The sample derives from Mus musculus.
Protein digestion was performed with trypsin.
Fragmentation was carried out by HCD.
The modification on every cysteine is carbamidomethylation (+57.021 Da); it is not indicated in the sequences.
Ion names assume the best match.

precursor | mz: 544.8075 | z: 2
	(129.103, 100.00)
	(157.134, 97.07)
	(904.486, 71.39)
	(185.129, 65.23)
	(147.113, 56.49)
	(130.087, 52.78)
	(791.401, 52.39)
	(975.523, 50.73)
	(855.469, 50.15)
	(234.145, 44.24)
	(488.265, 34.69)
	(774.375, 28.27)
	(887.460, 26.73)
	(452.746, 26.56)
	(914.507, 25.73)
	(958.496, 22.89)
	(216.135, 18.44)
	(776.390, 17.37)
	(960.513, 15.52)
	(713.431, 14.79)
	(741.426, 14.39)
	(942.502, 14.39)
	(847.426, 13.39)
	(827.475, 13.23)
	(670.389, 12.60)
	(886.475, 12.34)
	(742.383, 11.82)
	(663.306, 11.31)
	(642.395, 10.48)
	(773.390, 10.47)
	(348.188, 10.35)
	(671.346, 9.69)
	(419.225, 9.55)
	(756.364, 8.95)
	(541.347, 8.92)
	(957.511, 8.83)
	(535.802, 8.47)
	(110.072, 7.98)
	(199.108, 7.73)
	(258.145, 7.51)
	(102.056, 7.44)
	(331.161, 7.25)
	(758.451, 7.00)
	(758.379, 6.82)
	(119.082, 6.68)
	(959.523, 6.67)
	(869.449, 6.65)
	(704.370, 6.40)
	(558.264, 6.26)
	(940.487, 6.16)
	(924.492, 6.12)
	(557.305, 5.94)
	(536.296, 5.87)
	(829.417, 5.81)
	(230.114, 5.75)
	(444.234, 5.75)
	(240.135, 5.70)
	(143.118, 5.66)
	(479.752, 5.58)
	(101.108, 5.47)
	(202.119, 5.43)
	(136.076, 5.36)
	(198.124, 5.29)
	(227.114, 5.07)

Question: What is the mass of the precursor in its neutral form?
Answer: 1087.600 Da, calculated as (m/z − 1.00728) × 2.

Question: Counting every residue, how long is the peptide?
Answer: Residue count: 10.

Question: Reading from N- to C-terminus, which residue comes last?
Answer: Lysine, written K.

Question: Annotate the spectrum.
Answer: 147.11 y1+ +K, 234.15 y2+ +S, 348.19 y3+ +N, 419.23 y4+ +A, 704.37 y6+ +RE, 791.40 y7+ +S, 904.49 y8+ +I, 452.75 y8++, 975.52 y9+ +A, 488.27 y9++, 185.13 b2+ +LA, 541.35 b5+ +ISR, 670.39 b6+ +E, 741.43 b7+ +A, 855.47 b8+ +N, 942.50 b9+ +S, 129.10 y1-H2O+, 130.09 y1-NH3+, 216.14 y2-H2O+, 331.16 y3-NH3+, 773.39 y7-H2O+, 774.38 y7-NH3+, 886.48 y8-H2O+, 887.46 y8-NH3+, 444.23 y8-NH3++, 957.51 y9-H2O+, 958.50 y9-NH3+, 479.75 y9-NH3++, 924.49 b9-H2O+, 157.13 a2+, 642.40 a6+, 713.43 a7+, 827.48 a8+, 914.51 a9+, 535.80 precursor-H2O++, 536.30 precursor-NH3++, 101.11 K immonium, 102.06 E immonium

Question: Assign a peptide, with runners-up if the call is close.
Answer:
* LAISREANSK: very high

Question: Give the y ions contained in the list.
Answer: y1, y2, y3, y4, y6, y7, y8 and y9.

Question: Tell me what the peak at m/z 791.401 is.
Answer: m/z 791.401: y7+, the last 7 residues (SREANSK), charge 1+.

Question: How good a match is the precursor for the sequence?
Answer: m/z (calc) = 544.8066; error = +1.7 ppm.